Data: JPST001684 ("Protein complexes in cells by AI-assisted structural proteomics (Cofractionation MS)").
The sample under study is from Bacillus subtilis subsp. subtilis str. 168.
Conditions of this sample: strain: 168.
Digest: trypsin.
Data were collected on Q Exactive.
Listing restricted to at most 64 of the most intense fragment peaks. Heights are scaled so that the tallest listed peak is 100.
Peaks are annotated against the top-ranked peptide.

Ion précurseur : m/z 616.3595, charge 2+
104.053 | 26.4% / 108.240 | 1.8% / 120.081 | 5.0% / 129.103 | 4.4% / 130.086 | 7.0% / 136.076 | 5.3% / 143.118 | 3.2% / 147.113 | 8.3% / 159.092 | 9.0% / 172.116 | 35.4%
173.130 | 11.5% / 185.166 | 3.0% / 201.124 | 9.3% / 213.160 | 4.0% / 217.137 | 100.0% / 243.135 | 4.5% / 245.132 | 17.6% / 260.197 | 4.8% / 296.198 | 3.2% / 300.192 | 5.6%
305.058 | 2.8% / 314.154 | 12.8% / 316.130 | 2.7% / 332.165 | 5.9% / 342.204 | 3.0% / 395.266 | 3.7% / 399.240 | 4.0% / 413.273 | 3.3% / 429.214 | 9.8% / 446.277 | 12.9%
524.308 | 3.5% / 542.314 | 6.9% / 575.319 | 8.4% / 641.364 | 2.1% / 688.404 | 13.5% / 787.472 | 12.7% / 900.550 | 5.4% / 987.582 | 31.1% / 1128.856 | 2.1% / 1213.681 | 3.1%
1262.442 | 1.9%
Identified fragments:
147.113 → y1
260.197 → y2
446.277 → y3
575.319 → y4
688.404 → y5
787.472 → y6
900.550 → y7
987.582 → y8
245.132 → b2
332.165 → b3
129.103 → y1-H2O
130.086 → y1-NH3
314.154 → b3-H2O
217.137 → a2
173.130 → int(LS-CO)
185.166 → int(LV-CO)
201.124 → int(LS)
213.160 → int(LV)
243.135 → int(LE)
300.192 → int(SLV)
316.130 → int(EW)
342.204 → int(VLE)
413.273 → int(LSLV)
429.214 → int(LEW)
104.053 → imm M
159.092 → imm W
What it could be:
1. MLSLVLEWLK, 0.99
Theoretical neutral mass: 1230.7046 Da | Bond coverage: 8 of 9 | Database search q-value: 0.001 | Protein: Phosphoserine aminotransferase (serC, P80862) | Protein positions: 244-253 | Protein's organism: Bacillus subtilis | Measured neutral mass: 1230.704 Da